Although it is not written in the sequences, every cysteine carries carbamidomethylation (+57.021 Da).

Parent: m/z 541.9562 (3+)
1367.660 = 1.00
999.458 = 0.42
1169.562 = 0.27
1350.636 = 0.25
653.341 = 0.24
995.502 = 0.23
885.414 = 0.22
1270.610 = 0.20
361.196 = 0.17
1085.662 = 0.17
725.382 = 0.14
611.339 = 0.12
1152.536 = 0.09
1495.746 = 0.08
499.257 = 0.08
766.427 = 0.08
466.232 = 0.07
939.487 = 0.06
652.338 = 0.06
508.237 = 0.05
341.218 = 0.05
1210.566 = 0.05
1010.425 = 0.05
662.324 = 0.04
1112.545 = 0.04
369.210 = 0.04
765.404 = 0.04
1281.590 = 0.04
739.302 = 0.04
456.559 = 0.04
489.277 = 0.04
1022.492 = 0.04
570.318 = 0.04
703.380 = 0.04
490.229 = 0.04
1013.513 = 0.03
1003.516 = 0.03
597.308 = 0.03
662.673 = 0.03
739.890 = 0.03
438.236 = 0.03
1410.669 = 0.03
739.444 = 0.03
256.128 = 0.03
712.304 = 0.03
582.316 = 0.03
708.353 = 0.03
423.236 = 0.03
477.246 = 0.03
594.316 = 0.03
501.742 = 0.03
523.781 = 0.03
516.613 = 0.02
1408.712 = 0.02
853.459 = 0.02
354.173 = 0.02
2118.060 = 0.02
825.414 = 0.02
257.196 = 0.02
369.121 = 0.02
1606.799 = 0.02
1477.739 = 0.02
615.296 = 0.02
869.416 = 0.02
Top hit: KKPTGLNCNLHWR 99%
Mods: only the fixed ones
Molecular formula: C71H114N24O18S
Calculated monoisotopic mass: 1622.8464 Da
Precursor error: +0.2 ppm
Backbone bonds with an ion: 10 of 12
From protein: Histone PARylation factor 1 (Hpf1, Q8CFE2)
Location: 95-107
Measured neutral mass: 1622.847 Da
Residues whose order the peaks leave open: L10-H11, W12-R13
Fragment assignments:
1367.660 = 1.00 = y11
999.458 = 0.42 = y7
1169.562 = 0.27 = y9
1350.636 = 0.25 = y11-17
653.341 = 0.24 = n/a
995.502 = 0.23 = b9-18
885.414 = 0.22 = y6
1270.610 = 0.20 = y10
361.196 = 0.17 = y2
1085.662 = 0.17 = n/a
725.382 = 0.14 = y5
611.339 = 0.12 = y4
1152.536 = 0.09 = y9-17
1495.746 = 0.08 = y12
499.257 = 0.08 = y12^3
766.427 = 0.08 = n/a
466.232 = 0.07 = n/a
939.487 = 0.06 = n/a
652.338 = 0.06 = n/a
508.237 = 0.05 = n/a
341.218 = 0.05 = n/a
1210.566 = 0.05 = n/a
1010.425 = 0.05 = n/a
662.324 = 0.04 = n/a
1112.545 = 0.04 = y8
369.210 = 0.04 = int PTGL
765.404 = 0.04 = n/a
1281.590 = 0.04 = n/a
739.302 = 0.04 = n/a
456.559 = 0.04 = y11^3
489.277 = 0.04 = n/a
1022.492 = 0.04 = n/a
570.318 = 0.04 = n/a
703.380 = 0.04 = n/a
490.229 = 0.04 = n/a
1013.513 = 0.03 = b9
1003.516 = 0.03 = n/a
597.308 = 0.03 = n/a
662.673 = 0.03 = n/a
739.890 = 0.03 = n/a
438.236 = 0.03 = n/a
1410.669 = 0.03 = n/a
739.444 = 0.03 = b7
256.128 = 0.03 = int PTG
712.304 = 0.03 = n/a
582.316 = 0.03 = n/a
708.353 = 0.03 = y5-17
423.236 = 0.03 = n/a
477.246 = 0.03 = n/a
594.316 = 0.03 = y4-17
501.742 = 0.03 = n/a
523.781 = 0.03 = n/a
516.613 = 0.02 = n/a
1408.712 = 0.02 = n/a
853.459 = 0.02 = n/a
354.173 = 0.02 = n/a
2118.060 = 0.02 = n/a
825.414 = 0.02 = n/a
257.196 = 0.02 = b2
369.121 = 0.02 = n/a
1606.799 = 0.02 = n/a
1477.739 = 0.02 = y12-18
615.296 = 0.02 = n/a
869.416 = 0.02 = n/a

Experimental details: Sample origin: Mus musculus. Experimental condition: treatment: proximity-dependent biotinylation of Lima1 interactors; extract: anti-biotin antibody enrichment of biotinylated peptides. Protein digestion was performed with trypsin. Instrument for these spectra: timsTOF Pro. Peaks come from MaxQuant's processed lists, in which most multiply charged fragments are given as 1+.